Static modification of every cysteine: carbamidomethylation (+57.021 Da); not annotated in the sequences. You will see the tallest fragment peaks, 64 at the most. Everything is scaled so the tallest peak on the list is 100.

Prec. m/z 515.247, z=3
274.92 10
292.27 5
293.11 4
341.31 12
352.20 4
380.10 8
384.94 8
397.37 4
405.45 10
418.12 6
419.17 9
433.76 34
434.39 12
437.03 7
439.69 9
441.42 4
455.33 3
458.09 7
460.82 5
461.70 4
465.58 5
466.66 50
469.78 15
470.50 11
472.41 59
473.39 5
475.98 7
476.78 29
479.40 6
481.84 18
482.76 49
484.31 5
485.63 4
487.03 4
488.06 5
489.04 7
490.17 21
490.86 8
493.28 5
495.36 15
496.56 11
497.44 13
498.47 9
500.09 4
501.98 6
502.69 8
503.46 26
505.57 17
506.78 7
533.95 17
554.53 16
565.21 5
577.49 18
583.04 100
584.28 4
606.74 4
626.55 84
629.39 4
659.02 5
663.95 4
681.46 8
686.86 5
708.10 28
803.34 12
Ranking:
#1 [Acetyl]-SYSGAGLGKPGS[Phospho]GKR [99%]
Calculated monoisotopic mass: 1542.7192 Da
Matched intensity: 52%
Cleavages seen: 8 of 14
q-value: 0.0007
Peak identities: 681.46 y6; 341.31 y6^2+; 405.45 y7^2+; 433.76 y8^2+; 554.53 y11^2+; 583.04 y12^2+; 626.55 y13^2+; 708.10 y14^2+; 380.10 b3; 437.03 b4; 565.21 b6; 384.94 y8-98^2+; 469.78 y10-98^2+; 505.57 y11-98^2+; 533.95 y12-98^2+; 577.49 y13-98^2+; 419.17 b4-18; 352.20 a3; 490.17 b5-18 or y9^2+; 482.76 prec-98^3+

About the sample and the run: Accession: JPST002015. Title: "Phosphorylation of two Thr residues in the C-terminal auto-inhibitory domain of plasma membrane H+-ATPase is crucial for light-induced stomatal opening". Derived from Arabidopsis thaliana. Sample details: material: guard cell protoplasts; extract: phosphopeptides (HAMMOC enrichment). Proteins were digested with trypsin. The spectra were recorded on LTQ Orbitrap. Fragments were measured at unit resolution, so match them within 0.5 m/z.